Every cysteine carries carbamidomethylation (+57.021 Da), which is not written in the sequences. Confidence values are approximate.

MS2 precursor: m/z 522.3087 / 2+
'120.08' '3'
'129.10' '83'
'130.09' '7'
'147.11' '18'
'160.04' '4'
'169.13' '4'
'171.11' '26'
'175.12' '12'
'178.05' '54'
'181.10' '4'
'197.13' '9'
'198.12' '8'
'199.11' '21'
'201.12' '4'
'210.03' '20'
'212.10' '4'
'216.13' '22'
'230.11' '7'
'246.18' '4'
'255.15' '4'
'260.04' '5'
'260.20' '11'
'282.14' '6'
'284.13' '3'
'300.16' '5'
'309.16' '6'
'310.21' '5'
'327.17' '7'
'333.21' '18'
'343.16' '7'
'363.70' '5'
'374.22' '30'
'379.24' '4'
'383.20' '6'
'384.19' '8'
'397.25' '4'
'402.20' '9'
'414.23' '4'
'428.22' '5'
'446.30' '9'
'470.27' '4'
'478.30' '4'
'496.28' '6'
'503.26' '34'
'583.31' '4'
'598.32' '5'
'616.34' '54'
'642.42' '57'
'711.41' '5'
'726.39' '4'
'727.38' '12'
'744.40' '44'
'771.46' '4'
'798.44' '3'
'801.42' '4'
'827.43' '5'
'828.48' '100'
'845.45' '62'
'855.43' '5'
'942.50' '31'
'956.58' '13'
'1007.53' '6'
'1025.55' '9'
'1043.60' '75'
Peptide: SKGEPVISVK
ID confidence: 0.99
Could also be: none in contention
Mods: none | Formula: C46H82N12O15 | Precursor error: +0.6 ppm | Matched intensity: 41% | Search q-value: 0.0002 | Organism: Mus musculus | Neutral mass: 1042.603 Da | Residues whose order the peaks leave open: P5-V6
Peak labels:
147.11 → y1
246.18 → y2
333.21 → y3
446.30 → y4
642.42 → y6
771.46 → y7
828.48 → y8
956.58 → y9
216.13 → b2
402.20 → b4
598.32 → b6
711.41 → b7
798.44 → b8
129.10 → y1-H2O
130.09 → y1-NH3
198.12 → b2-H2O
199.11 → b2-NH3
255.15 → b3-H2O
384.19 → b4-H2O
284.13 → int(GEP)
310.21 → int(PVI)
383.20 → int(GEPV)
397.25 → int(PVIS)

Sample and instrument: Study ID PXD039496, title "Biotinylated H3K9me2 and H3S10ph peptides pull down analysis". The sample analysed here came from Mus musculus. Conditions of this sample: strain: EGFP-SSC cell line; material: spermatogonial stem cell lysate; time: 48 h differentiation co-culture; extract: biotin-streptavidin peptide pull-down, on-bead digest. Proteins were proteolysed with trypsin. The spectra were recorded on Orbitrap Fusion Lumos. The peak lists were processed by MaxQuant, which moves fragments of known charge to their 1+ m/z.